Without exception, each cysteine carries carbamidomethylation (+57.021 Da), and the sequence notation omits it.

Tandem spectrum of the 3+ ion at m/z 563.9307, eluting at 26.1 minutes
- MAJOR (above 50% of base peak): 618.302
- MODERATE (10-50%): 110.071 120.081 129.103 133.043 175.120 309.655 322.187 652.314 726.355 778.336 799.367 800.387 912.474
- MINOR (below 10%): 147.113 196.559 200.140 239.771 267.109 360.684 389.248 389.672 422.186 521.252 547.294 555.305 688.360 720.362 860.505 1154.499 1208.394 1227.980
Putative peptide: IHQTGDFLCPVCSR, very high
PTMs: only the fixed ones
Molecular formula: C71H112N22O22S2
Monoisotopic mass: 1688.7763 Da
Mass error: -3.6 ppm
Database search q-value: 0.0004
Protein: Zinc finger protein 646 (ZNF646, O15015)
Position in protein: 1073-1086
Precursor neutral mass: 1688.770 Da
Annotated peaks: 618.302: y(5), 133.043: C(cam) immonium, 799.367: b(7), 778.336: y(6), 110.071: H immonium, 309.655: y(5)^2+, 120.081: F immonium, 175.120: y(1), 912.474: b(8), 652.314: b(6), 422.186: y(3), 521.252: y(4), 389.672: y(6)^2+

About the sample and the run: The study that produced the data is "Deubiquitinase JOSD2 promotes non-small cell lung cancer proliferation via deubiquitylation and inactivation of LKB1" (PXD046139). organism=Homo sapiens. Sample details: material: cell lysate affinity pull-down. The peptides come from proteins digested with trypsin. Instrument: Q Exactive Plus (fragmentation by HCD).